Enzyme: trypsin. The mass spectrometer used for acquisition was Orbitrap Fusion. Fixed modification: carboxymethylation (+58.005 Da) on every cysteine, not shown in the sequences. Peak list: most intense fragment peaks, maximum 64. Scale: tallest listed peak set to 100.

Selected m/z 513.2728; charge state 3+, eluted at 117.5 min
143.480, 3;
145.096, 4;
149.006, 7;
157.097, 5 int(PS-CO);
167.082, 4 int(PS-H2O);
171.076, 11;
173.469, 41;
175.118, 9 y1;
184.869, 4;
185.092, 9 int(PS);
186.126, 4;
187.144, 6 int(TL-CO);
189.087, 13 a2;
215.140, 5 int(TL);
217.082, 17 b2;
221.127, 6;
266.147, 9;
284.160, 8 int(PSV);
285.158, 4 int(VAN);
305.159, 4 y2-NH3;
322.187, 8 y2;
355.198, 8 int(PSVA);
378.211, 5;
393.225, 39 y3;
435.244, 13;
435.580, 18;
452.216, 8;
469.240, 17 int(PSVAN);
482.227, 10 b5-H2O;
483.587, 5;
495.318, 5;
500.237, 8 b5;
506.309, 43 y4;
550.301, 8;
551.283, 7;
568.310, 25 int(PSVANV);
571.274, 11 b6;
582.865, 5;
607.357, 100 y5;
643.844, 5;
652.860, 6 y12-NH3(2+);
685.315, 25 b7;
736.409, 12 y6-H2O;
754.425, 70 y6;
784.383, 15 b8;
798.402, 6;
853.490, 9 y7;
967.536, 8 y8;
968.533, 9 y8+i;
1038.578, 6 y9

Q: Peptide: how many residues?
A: A total of 14 residues.

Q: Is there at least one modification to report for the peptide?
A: The answer is no.

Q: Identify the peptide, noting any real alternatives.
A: TDPSVANVFTLAFR [0.99]

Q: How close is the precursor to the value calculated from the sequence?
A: The deviation from the calculated m/z of 513.2718 is +1.9 ppm.